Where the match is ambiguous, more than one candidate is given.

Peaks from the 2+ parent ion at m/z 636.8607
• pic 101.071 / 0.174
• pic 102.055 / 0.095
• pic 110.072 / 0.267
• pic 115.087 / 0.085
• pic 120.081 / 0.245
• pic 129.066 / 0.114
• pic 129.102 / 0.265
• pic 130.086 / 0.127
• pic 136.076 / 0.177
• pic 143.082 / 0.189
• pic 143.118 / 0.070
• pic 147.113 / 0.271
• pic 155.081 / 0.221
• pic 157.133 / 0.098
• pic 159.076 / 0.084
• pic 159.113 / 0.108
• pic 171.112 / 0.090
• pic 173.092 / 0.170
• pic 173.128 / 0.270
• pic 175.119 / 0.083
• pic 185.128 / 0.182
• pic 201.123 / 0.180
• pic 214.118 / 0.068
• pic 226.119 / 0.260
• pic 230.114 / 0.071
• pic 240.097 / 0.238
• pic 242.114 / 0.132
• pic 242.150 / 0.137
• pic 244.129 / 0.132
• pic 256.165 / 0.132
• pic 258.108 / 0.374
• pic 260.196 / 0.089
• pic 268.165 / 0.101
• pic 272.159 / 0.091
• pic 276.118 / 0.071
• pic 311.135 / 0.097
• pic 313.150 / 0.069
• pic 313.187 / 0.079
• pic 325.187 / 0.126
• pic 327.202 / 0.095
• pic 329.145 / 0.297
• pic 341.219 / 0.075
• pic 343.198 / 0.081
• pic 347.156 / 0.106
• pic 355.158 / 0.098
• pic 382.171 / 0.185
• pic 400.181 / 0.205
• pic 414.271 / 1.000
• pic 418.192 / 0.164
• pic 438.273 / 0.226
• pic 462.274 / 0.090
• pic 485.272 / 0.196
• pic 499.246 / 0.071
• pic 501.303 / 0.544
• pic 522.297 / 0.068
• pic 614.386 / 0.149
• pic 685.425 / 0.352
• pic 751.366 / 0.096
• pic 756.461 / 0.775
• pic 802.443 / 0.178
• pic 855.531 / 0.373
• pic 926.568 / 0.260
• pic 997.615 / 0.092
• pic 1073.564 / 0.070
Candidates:
1. SSTAAVAAISPGIK	firm, 99%
Modifications: none; Monoisotopic mass: 1271.7085 Da; Precursor error: -1.3 ppm; Bond coverage: 10 of 13; Protein match: Chromosomal protein D1 (D1, P22058); Order taken from the database: S1-T3, P11-G12
Ions assigned: 147.113: y(1); 260.196: y(2); 414.271: y(4); 501.303: y(5); 614.386: y(6); 685.425: y(7); 756.461: y(8); 855.531: y(9); 926.568: y(10); 276.118: b(3); 347.156: b(4); 418.192: b(5); 129.102: y(1)-18; 130.086: y(1)-17; 258.108: b(3)-18; 329.145: b(4)-18; 400.181: b(5)-18; 499.246: b(6)-18; 115.087: internal AA-28; 143.082: internal AA; 143.118: internal AV-28; 155.081: internal PG; 157.133: internal AI-28; 171.112: internal AV; 173.092: internal TA; 173.128: internal IS-28; 185.128: internal AI; 201.123: internal IS; 226.119: internal TAA-18; 242.114: internal SPG; 242.150: internal AAV; 244.129: internal TAA; 256.165: internal AAI; 268.165: internal PGI; 272.159: internal AIS; 313.187: internal AAVA; 343.198: internal TAAV

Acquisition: This one is from Drosophila melanogaster. Protein cleavage by trypsin. Instrument: Q Exactive (fragmentation by HCD).